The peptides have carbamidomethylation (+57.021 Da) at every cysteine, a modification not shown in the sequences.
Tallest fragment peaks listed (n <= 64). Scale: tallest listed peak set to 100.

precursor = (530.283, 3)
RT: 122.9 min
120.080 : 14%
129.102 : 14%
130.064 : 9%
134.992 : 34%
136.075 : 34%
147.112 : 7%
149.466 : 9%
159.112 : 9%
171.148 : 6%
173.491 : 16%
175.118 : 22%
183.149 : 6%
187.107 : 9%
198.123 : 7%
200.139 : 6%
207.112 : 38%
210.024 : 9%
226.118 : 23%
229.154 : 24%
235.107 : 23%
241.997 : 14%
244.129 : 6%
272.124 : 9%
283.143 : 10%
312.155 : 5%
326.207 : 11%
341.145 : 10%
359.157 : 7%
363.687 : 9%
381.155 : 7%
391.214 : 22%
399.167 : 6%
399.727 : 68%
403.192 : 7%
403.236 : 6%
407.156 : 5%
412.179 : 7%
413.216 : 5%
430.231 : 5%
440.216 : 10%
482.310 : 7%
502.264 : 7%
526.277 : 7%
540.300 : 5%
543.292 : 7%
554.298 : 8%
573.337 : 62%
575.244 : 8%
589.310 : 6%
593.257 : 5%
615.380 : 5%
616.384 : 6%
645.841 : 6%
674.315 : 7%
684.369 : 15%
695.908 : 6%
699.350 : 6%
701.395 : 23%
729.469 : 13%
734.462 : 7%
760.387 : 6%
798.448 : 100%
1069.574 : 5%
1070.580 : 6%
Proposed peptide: AYVSVDGVPQGILDR (almost certain, 99%)
Molecular formula: C70H113N19O23; Theoretical neutral mass: 1587.8257 Da; Intensity explained: 60%; Backbone bonds with an ion: 7 of 14; Precursor neutral mass: 1587.827 Da; Order taken from the database: A1-Y2, V3-V5, D6-V8, G11-I12, L13-D14
Ion assignments: 798.448: y7, 399.727: y7^2+, 573.337: y5, 207.112: a2, 136.075: Imm-Y, 701.395: y6, 235.107: b2, 226.118: internal PQ, 175.118: y1, 391.214: y7-17^2+, 684.369: y6-17, 283.143: internal PQG, 272.124: internal VDG, 187.107: internal VS, 159.112: internal VS-28, 198.123: internal PQ-28, 502.264: b5-18, 403.192: b4-18, 359.157: internal SVDG, 674.315: b7-18, 526.277: y10-18^2+, 403.236: y3, 1070.580: y10 13C, 1069.574: y10

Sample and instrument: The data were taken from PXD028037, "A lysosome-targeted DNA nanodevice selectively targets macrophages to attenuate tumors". Taxon: Mus musculus. The digest was prepared with trypsin. The peptide ions were fragmented by HCD; the mass spectrometer was Orbitrap Fusion Lumos.